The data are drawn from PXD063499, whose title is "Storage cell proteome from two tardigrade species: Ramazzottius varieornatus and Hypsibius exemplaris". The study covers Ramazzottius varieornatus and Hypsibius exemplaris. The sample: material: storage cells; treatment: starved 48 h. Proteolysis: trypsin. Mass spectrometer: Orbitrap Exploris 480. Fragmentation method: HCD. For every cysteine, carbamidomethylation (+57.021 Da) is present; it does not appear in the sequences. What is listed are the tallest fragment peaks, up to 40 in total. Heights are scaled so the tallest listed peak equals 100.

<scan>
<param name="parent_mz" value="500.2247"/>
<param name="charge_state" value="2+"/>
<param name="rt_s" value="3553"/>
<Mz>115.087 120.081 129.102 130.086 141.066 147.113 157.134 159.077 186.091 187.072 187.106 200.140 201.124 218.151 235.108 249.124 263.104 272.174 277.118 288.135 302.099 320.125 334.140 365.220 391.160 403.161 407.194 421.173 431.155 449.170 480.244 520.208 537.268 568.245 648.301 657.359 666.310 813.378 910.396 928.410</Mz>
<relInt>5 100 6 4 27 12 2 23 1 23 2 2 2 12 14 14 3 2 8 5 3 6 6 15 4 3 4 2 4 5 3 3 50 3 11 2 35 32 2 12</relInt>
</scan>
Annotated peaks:
* 120.08 = F immonium
* 537.27 = y5
* 666.31 = y6
* 813.38 = y7
* 187.07 = b2
* 159.08 = a2
* 365.22 = y3
* 235.11 = int(DF-CO)
* 249.12 = int(FE-CO)
* 928.41 = y8
* 218.15 = y2
* 147.11 = y1
* 648.30 = y6-H2O
* 277.12 = int(FE)
* 334.14 = b3
* 320.13 = int(GDF)
* 129.10 = y1-H2O
* 449.17 = int(DFEG)
* 391.16 = int(GDFA)
* 130.09 = y1-NH3
* 407.19 = y7++
* 263.10 = int(DF)
* 302.10 = int(EGD)
* 480.24 = y4
* 520.21 = b5
* 200.14 = y2-H2O
* 201.12 = y2-NH3
* 910.40 = y8-H2O
Putative IDs:
1. ADFEGDFAK: confident
Mods: none
Formula: C45H62N10O16
Calculated mass: 998.4345 Da
Matched intensity: 88%
Protein match: Protein disulfide-isomerase (BV898_18808, A0A9X6NJJ5)
Location: 209-217
Taxon: Hypsibius exemplaris
Observed mass: 998.435 Da
Order not shown by the fragments: none